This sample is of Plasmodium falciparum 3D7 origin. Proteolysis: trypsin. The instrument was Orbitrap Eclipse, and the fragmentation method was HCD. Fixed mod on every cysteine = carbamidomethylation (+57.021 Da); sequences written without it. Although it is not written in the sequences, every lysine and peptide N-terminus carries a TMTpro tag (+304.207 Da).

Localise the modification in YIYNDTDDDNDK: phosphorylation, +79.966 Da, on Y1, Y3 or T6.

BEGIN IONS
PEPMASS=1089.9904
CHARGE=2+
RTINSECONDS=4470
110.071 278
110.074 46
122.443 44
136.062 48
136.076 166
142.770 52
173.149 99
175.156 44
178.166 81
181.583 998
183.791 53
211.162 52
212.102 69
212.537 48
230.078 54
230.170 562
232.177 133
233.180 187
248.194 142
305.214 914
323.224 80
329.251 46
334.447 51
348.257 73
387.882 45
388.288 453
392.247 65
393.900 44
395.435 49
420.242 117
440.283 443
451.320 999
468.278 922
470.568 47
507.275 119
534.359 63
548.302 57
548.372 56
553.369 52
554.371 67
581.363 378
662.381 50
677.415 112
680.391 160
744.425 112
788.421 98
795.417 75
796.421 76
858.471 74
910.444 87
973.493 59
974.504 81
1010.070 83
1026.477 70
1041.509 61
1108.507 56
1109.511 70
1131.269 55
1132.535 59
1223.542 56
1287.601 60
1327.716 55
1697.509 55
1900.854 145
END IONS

Supporting ion data: b3 at 744.425, b4 at 858.471 and b5 at 973.493. Fit: T6, not Y3. Judged by b1 at 468.278, b2 at 581.363 and b3 at 744.425, the fit is to T6 and not to Y1. The peptide is YIYNDT[Phospho]DDDNDK; the site is T6.

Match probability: 0.99
What each peak is: 451.320 y1; 468.278 b1; 305.214 whole tag; 440.283 a1; 581.363 b2; 136.076 immonium Y; 680.391 y3; 744.425 b3; 910.444 y5; 796.421 y4 M+1; 795.417 y4; 858.471 b4; 1109.511 y7-H3PO4 M+1; 973.493 b5; 1108.507 y7-H3PO4; 1223.542 y8-H3PO4; 553.369 a2; 662.381 y3-H2O